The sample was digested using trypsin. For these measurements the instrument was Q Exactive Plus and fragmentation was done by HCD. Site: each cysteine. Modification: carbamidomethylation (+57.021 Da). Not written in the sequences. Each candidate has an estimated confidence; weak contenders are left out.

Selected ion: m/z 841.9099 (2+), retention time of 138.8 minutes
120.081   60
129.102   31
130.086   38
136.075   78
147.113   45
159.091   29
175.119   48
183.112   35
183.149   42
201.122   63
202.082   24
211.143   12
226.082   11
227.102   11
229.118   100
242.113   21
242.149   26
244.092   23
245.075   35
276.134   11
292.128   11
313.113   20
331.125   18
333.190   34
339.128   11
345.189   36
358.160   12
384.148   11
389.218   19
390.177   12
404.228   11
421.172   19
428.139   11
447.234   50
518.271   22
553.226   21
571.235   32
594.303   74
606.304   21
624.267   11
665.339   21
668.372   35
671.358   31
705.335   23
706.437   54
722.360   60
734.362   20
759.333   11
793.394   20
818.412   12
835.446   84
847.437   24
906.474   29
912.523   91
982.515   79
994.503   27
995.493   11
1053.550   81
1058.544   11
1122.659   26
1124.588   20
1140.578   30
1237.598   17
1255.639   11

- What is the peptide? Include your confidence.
  - LDENSAFLQFNWKA [near certain, 99%]

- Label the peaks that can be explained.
  229.118: b2
1053.550: y8
201.122: a2
120.081: immonium F
906.474: y7
159.091: immonium W
518.271: y4
665.339: y5
1124.588: y9
313.113: internal ENS-H2O
793.394: y6
389.218: internal FLQ
331.125: internal ENS
390.177: internal QFN
358.160: b3
759.333: b7-H2O
404.228: y3

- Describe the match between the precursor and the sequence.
  Theoretical m/z = 841.9123, thus error = -2.8 ppm.

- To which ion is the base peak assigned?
  The peak at m/z 229.118 is assigned to b2, which represents the first 2 residues (LD), charge 1+.

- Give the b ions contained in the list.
  b2 and b3.